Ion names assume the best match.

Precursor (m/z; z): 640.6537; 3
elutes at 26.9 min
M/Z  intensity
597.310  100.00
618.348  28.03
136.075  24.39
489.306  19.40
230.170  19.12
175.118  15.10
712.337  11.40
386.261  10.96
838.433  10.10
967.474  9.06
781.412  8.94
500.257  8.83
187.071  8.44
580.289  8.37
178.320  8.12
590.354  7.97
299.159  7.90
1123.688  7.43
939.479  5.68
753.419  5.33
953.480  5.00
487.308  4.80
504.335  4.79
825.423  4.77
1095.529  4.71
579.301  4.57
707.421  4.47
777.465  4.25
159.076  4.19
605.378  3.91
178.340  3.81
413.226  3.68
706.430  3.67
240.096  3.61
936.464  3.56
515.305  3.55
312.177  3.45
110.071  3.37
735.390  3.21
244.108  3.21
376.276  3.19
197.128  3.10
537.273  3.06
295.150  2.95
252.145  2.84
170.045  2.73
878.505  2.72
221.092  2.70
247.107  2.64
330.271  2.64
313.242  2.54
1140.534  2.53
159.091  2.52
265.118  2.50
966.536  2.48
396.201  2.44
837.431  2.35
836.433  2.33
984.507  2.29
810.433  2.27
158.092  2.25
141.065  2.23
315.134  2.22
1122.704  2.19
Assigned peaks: 597.310 y5, 618.348 b3, 136.075 immonium Y, 489.306 b2, 230.170 intact tag, 175.118 y1, 712.337 y6, 838.433 b5, 967.474 b6, 781.412 b4, 500.257 y4, 187.071 GE internal, 580.289 y5-NH3, 590.354 a3, 299.159 y5++, 939.479 a6, 753.419 a4, 953.480 y8, 487.308 K[TMT6plex]E internal, 825.423 y7, 1095.529 b7, 579.301 y5-H2O, 159.076 GE-CO internal, 413.226 y3, 312.177 y2, 110.071 immonium H, 295.150 y2-NH3, 221.092 YG internal, 396.201 y3-NH3, 810.433 a5, 158.092 y1-NH3
Suggested sequence: MK[TMT6plex]EYGEQIDPSTHR, near certain
Formula: C79[13C]4H131N22[15N]O27S | Theoretical neutral mass: 1918.9410 Da | Share of listed intensity explained: 75% | Cleavages seen: 12 of 13 | Residues whose order the peaks leave open: M1-K2

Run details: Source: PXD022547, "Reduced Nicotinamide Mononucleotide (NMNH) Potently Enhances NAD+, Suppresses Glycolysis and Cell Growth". Sample organism: Homo sapiens. Recorded for this sample: material: cultured cells. Proteins were proteolysed with trypsin. These are HCD spectra acquired on Orbitrap Fusion Lumos.